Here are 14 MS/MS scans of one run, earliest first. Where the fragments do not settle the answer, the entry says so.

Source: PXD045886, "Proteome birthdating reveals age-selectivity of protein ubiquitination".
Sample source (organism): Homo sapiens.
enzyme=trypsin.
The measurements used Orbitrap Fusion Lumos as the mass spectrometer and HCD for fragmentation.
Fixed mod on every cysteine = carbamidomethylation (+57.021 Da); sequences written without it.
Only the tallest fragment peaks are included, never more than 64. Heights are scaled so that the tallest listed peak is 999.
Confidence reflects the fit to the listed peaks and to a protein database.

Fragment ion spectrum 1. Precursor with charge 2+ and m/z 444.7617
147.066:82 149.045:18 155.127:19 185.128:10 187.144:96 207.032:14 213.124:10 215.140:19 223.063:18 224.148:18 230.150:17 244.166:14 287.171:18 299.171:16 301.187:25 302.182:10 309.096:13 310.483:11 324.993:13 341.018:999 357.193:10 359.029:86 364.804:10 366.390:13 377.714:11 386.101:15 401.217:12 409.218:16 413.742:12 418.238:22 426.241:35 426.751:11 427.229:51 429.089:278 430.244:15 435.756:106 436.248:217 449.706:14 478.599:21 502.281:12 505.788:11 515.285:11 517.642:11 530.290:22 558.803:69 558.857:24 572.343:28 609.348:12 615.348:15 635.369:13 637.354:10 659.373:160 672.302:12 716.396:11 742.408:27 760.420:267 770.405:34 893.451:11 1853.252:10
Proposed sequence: KTSATVGPK [fairly high]
Mods: none
Species: Homo sapiens
Residues the ladder does not order: A4-V6
Assignments: 213.12 [b2-NH3] | 230.15 [b2] | 244.17 [y2] | 299.17 [b3-H2O] | 301.19 [y3] | 435.76 [prec-H2O²⁺] | 436.25 [prec-NH3²⁺] | 572.34 [y6] | 659.37 [y7] | 742.41 [b8] | 760.42 [y8]

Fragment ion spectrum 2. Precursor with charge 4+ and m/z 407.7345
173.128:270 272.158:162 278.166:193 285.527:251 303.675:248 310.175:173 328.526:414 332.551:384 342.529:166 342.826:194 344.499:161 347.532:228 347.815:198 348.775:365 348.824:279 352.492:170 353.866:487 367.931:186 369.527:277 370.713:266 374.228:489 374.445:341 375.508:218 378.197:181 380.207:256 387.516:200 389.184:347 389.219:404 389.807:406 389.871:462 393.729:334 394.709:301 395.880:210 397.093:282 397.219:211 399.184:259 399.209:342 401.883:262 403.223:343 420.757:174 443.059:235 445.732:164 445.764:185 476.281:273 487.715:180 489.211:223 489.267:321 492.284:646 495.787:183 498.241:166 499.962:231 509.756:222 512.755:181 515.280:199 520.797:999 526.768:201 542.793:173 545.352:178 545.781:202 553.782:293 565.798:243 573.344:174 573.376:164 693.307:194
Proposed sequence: KTSATVGPK(+114.04)APSGGKK [medium]; alternatively KTSATVGPKAPSGGKK(+114.04) [very low]
The peaks do not settle the modification site.
Species: Homo sapiens
Assignments (top candidate): 272.16 [int. ATV] | 278.17 [y6-H2O²⁺] | 328.53 [y9³⁺] | 347.53 [y10³⁺] | 397.22 [int. GPK(+114.04)] | 476.28 [y5] | 489.27 [b5] | 492.28 [y9²⁺] | 520.80 [y10²⁺]

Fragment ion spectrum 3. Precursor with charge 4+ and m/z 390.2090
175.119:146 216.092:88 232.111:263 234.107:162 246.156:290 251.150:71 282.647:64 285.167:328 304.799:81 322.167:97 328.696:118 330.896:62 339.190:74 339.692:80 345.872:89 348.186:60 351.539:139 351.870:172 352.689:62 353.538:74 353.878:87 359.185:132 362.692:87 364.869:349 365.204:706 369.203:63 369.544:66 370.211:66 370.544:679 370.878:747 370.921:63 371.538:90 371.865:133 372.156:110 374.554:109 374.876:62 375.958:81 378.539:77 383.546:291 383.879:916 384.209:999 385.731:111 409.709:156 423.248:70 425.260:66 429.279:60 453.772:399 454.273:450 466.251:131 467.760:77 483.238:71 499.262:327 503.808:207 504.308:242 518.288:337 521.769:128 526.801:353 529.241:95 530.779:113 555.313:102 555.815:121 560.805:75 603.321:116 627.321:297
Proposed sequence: RQVDQLTNDK(+114.04)AR [high]
Mods: a diglycine remnant of ubiquitin on K10
Species: Homo sapiens
Residues the ladder does not order: R1-Q2, V3-D4, D9-K10
Assignments: 175.12 [y1] | 246.16 [y2] | 285.17 [b2] | 359.19 [y5²⁺] | 409.71 [y6²⁺] | 466.25 [y7²⁺] | 499.26 [b4] | 521.77 [y8-NH3²⁺] | 603.32 [y4] | 627.32 [b5]

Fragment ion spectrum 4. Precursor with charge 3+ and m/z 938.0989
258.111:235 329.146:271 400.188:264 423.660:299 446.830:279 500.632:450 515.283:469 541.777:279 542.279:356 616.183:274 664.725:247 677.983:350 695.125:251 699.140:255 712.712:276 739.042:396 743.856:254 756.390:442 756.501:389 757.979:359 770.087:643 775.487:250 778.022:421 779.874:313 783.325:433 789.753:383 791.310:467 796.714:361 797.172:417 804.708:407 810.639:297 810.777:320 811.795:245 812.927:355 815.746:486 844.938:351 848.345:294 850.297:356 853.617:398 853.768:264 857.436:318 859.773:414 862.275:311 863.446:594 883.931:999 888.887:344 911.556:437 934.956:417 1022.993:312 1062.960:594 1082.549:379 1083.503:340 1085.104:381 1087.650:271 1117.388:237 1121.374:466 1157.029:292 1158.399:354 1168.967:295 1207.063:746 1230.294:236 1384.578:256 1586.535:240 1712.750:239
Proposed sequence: AEGAATEEEGTPK(+114.04)ESEPQAAAEPAEAK [fairly high]
Mods: a diglycine remnant of ubiquitin on K13
Species: Homo sapiens
Residues the ladder does not order: A1-G3, T6-T11, P12-E16, P17-Q18, A19-E22, P23-K27
Assignments: 258.11 [b3] | 329.15 [b4] | 400.19 [b5] | 515.28 [y5] | 541.78 [y11²⁺] | 542.28 [y11²⁺ isotope] | 857.44 [y9] | 883.93 [y16²⁺] | 1082.55 [y11] | 1083.50 [y20-NH3²⁺] | 1207.06 [y22²⁺]

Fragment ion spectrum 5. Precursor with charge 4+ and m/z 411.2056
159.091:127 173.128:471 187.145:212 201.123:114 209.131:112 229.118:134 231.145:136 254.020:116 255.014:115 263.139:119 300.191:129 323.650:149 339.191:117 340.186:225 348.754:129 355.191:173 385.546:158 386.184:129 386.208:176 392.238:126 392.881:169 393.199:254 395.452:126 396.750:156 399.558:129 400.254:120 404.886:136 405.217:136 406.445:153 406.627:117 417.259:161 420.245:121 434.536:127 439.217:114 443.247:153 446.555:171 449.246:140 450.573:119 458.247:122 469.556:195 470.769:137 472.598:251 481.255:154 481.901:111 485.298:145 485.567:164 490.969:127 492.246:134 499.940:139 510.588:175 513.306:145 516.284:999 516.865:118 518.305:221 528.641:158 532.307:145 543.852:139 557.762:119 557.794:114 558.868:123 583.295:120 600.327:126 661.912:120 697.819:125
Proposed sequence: IDRFGEDAGYTK(+114.04)R [fairly high]
Mods: a diglycine remnant of ubiquitin on K12
Species: Homo sapiens
Residues the ladder does not order: I1-D2, R3-D7, A8-Y10, K12-R13
Assignments: 201.12 [a2] | 209.13 [y2²⁺] | 229.12 [b2] | 405.22 [y6²⁺] | 417.26 [y2] | 518.31 [y3]

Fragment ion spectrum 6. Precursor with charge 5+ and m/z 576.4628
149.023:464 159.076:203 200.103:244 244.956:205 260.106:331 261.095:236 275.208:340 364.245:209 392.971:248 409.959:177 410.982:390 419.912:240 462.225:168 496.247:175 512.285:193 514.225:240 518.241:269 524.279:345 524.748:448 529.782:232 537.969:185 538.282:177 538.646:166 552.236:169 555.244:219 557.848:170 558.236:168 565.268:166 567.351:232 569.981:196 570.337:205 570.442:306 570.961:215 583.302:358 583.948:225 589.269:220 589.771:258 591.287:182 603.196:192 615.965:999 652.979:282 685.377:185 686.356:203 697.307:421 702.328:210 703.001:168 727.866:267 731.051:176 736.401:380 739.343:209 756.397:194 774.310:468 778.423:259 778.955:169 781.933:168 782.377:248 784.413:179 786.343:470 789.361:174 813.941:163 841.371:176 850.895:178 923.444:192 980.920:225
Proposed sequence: AQDGAAMEMQPLK(+114.04)SEEGGDGDEKDKK [fairly high]
Mods: a diglycine remnant of ubiquitin on K13
Species: Homo sapiens
Residues the ladder does not order: A1-Q2, D3-A6, M7-E8, M9-Q10, P11-K13, S14-E15, G17-D24
Assignments: 200.10 [b2] | 275.21 [y2] | 514.23 [b6] | 524.75 [y10²⁺] | 589.27 [y11²⁺] | 589.77 [y11²⁺ isotope] | 615.97 [y16³⁺] | 697.31 [y13²⁺] | 702.33 [y18³⁺] | 774.31 [b8] | 923.44 [y16²⁺]

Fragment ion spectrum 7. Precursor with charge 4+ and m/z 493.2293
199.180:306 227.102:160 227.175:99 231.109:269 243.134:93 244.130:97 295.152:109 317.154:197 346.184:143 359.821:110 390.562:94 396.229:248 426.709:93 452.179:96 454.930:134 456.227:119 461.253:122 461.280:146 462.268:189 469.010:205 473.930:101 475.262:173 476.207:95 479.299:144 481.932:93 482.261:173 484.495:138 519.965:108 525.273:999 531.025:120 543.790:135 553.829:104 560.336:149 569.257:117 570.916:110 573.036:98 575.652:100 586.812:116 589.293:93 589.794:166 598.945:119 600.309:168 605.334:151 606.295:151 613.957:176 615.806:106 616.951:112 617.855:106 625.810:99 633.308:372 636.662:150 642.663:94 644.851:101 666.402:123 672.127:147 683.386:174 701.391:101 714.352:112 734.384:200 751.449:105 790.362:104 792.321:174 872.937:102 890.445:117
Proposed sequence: MK(+114.04)DTDSEEEIREAFR [fairly high]
Mods: a diglycine remnant of ubiquitin on K2
Species: Homo sapiens
Residues the ladder does not order: M1-D5, I10-R15
Assignments: 396.23 [y6²⁺] | 452.18 [b7-H2O²⁺] | 525.27 [y8²⁺] | 589.79 [y9²⁺] | 633.31 [y10²⁺] | 792.32 [b6]

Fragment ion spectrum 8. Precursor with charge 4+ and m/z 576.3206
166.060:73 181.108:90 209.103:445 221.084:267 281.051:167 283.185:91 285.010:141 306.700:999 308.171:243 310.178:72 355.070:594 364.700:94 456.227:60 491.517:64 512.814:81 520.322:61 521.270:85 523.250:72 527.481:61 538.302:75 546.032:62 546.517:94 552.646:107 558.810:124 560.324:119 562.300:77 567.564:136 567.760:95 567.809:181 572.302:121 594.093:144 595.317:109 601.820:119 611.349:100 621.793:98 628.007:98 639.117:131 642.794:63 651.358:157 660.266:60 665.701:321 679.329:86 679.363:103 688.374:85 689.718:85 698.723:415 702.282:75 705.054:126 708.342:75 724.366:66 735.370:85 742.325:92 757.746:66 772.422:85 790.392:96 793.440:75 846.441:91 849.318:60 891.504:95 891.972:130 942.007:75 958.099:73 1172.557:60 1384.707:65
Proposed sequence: AHVIVMAATNRPNSIDPALRR [fairly high]
Mods: none
Species: Homo sapiens
Residues the ladder does not order: A1-H2, T9-D16, P17-R21
Assignments: 181.11 [a2] | 209.10 [b2] | 306.70 [y5²⁺] | 308.17 [b3] | 520.32 [b5] | 628.01 [y17³⁺] | 651.36 [b6] | 665.70 [y18³⁺] | 679.36 [b13-H2O²⁺] | 698.72 [y19³⁺] | 793.44 [b8] | 891.97 [y16²⁺]

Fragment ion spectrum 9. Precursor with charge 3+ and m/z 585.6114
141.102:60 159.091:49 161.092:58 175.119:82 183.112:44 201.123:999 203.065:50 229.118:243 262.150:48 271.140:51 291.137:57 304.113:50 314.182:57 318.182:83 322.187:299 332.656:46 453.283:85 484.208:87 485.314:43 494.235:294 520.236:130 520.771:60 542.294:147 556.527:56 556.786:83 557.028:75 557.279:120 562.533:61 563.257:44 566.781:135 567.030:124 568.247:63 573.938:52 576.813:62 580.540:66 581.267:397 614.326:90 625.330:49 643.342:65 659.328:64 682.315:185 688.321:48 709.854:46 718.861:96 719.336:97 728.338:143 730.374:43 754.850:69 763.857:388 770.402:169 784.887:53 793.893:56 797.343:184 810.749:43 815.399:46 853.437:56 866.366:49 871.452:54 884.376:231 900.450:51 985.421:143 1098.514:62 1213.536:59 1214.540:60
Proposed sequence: DLAK(+114.04)DITSDTSGDFR [high]
Mods: a diglycine remnant of ubiquitin on K4
Species: Homo sapiens
Residues the ladder does not order: D1-L2, G12-D13
Assignments: 175.12 [y1] | 201.12 [a2] | 203.07 [int. SD] | 229.12 [b2] | 291.14 [y5²⁺] | 304.11 [int. TSD] | 314.18 [int. AK(+114.04)] | 322.19 [y2] | 332.66 [y6-H2O²⁺] | 484.21 [y9-H2O²⁺] | 494.24 [y4] | 542.29 [b4] | 563.26 [y5-H2O] | 581.27 [y5] | 682.32 [y6] | 719.34 [y12-H2O²⁺] | 728.34 [y12²⁺] | 754.85 [y13-H2O²⁺] | 763.86 [y13²⁺] | 770.40 [b6] | 797.34 [y7] | 853.44 [b7-H2O] | 866.37 [y8-H2O] | 871.45 [b7] | 884.38 [y8] | 985.42 [y9] | 1098.51 [y10] | 1213.54 [y11] | 1214.54 [y11 isotope]

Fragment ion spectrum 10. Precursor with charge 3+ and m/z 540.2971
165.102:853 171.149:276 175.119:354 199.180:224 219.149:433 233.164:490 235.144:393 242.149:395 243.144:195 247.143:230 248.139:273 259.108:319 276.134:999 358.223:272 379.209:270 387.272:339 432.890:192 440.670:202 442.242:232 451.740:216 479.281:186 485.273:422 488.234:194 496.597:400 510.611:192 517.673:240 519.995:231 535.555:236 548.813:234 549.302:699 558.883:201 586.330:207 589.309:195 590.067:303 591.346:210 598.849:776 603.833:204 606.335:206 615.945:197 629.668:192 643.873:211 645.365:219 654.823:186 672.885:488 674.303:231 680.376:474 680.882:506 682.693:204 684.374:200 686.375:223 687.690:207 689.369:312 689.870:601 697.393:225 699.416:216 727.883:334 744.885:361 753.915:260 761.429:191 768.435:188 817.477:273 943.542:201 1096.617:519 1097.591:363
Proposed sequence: LQMEAPHIIVGTPGR [very low]
Assignments: 165.10 [y3²⁺] | 175.12 [y1] | 242.15 [b2] | 586.33 [y6] | 689.37 [y13²⁺] | 699.42 [y7] | 744.89 [y14-NH3²⁺]

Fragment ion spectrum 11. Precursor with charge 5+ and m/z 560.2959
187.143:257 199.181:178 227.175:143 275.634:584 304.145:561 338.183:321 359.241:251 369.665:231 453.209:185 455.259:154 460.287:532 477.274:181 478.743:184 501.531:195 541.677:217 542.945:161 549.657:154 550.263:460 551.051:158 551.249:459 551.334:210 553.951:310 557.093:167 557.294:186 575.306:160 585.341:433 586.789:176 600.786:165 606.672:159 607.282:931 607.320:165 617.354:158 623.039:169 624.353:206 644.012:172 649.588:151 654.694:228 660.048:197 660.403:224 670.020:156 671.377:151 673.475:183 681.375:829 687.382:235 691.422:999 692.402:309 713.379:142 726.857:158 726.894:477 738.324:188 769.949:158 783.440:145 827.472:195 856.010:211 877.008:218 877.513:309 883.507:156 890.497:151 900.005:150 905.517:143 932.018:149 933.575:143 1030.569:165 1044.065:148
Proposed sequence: SVHKVEPITK(+114.04)HIGLVYSGMGPDYR [fairly high]
Mods: a diglycine remnant of ubiquitin on K10
Species: Homo sapiens
Residues the ladder does not order: S1-V5, E6-K10, H11-L14, Y16-G18, Y23-R24
Assignments: 275.63 [y4²⁺] | 304.15 [y5²⁺] | 338.18 [y2] | 369.67 [y6²⁺] | 453.21 [y3] | 550.26 [y4] | 551.33 [b5] | 607.28 [y5] | 617.35 [b10²⁺] | 687.38 [b18³⁺] | 738.32 [y6] | 827.47 [b14²⁺] | 877.01 [b15²⁺] | 877.51 [b15²⁺ isotope] | 1030.57 [b18²⁺]

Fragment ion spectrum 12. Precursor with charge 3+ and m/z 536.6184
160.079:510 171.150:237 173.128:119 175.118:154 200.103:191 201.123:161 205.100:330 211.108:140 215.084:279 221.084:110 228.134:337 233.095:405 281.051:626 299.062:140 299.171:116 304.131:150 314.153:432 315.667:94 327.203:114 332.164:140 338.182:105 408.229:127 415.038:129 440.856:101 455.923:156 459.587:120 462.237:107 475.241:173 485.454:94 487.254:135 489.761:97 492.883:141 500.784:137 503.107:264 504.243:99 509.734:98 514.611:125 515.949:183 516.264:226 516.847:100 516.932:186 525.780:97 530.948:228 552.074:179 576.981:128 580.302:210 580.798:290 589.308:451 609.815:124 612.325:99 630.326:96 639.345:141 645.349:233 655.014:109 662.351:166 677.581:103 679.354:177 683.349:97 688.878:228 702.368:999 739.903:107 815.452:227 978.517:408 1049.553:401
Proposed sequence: MTVVQAYIGGIHYR [high]
Mods: none
Species: Homo sapiens
Residues the ladder does not order: M1-T2, G10-I11
Assignments: 173.13 [int. TV-CO] | 175.12 [y1] | 200.10 [int. QA] | 201.12 [int. TV] | 205.10 [a2] | 215.08 [b2-H2O] | 228.13 [int. VQ] | 233.10 [b2] | 299.17 [int. VQA] | 314.15 [b3-H2O] | 327.20 [int. VVQ] | 332.16 [b3] | 338.18 [y2] | 408.23 [y7²⁺] | 462.24 [int. VQAY] | 475.24 [y3] | 489.76 [y8²⁺] | 580.80 [y10-NH3²⁺] | 589.31 [y10²⁺] | 630.33 [b6] | 645.35 [y5] | 702.37 [y6] | 815.45 [y7] | 978.52 [y8] | 1049.55 [y9]

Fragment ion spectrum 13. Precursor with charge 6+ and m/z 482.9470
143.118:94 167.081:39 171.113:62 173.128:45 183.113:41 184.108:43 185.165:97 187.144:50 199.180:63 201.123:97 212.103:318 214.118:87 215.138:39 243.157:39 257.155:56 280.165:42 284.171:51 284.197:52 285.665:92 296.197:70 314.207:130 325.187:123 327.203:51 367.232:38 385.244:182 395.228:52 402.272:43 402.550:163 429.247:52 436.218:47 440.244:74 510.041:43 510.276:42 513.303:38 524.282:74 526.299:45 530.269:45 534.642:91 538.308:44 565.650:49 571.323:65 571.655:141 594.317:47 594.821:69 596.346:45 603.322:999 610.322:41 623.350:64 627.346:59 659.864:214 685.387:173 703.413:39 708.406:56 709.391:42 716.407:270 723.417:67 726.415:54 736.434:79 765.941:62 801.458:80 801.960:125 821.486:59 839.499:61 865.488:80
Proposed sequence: VTIAQGGVLPNIQAVLLPK(+114.04)KTESHHK [low]; alternatively VTIAQGGVLPNIQAVLLPKK(+114.04)TESHHK [very low]
The peaks do not settle the modification site.
Assignments (top candidate): 143.12 [int. AV-CO] | 171.11 [int. AV] | 173.13 [a2] | 183.11 [b2-H2O] | 184.11 [int. PN-CO] | 187.14 [int. TI-CO] | 201.12 [b2] | 212.10 [int. PN] | 214.12 [int. GGV] | 215.14 [int. TI] | 284.17 [y2] | 284.20 [int. AVL] | 296.20 [b3-H2O] | 314.21 [b3] | 325.19 [int. LPN] | 327.20 [int. GGVL] | 367.23 [b4-H2O] | 385.24 [b4] | 402.55 [y9³⁺] | 440.24 [y10³⁺] | 513.30 [b5] | 524.28 [int. PNIQA] | 534.64 [y13³⁺] | 594.32 [y9-H2O²⁺] | 594.82 [y9-H2O²⁺ isotope] | 603.32 [y9²⁺] | 610.32 [b7-NH3] | 623.35 [int. PNIQAV] | 627.35 [b7] | 659.86 [y10²⁺] | 685.39 [y17³⁺] | 708.41 [b8-H2O] | 709.39 [b8-NH3] | 716.41 [y11²⁺] | 726.42 [b8] | 765.94 [y12²⁺] | 801.46 [y13²⁺] | 801.96 [y13²⁺ isotope] | 821.49 [b9-H2O] | 839.50 [b9] | 865.49 [y14²⁺]

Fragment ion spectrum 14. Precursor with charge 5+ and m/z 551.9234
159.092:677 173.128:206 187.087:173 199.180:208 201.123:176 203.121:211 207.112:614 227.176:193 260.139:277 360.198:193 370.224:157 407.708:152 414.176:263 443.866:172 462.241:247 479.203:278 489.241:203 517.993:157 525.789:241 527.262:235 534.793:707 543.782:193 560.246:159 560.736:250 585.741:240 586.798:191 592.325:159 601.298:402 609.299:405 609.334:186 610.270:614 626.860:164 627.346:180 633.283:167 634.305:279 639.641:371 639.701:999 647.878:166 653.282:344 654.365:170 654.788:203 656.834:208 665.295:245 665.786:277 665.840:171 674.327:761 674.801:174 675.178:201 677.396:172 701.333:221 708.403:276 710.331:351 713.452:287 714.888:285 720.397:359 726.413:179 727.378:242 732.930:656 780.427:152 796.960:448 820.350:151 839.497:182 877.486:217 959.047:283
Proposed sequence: VTIAQGGVLPNIQAVLLPK(+114.04)KTESHK [medium]; alternatively VTIAQGGVLPNIQAVLLPKK(+114.04)TESHK [very low]
The peaks do not settle the modification site.
Assignments (top candidate): 173.13 [a2] | 201.12 [b2] | 525.79 [y8-H2O²⁺] | 534.79 [y8²⁺] | 601.30 [y5] | 609.33 [b7-H2O] | 627.35 [b7] | 639.70 [y16³⁺] | 647.88 [y10²⁺] | 677.40 [y17³⁺] | 708.40 [b8-H2O] | 726.41 [b8] | 732.93 [y12²⁺] | 796.96 [y13²⁺] | 839.50 [b9] | 959.05 [y16²⁺]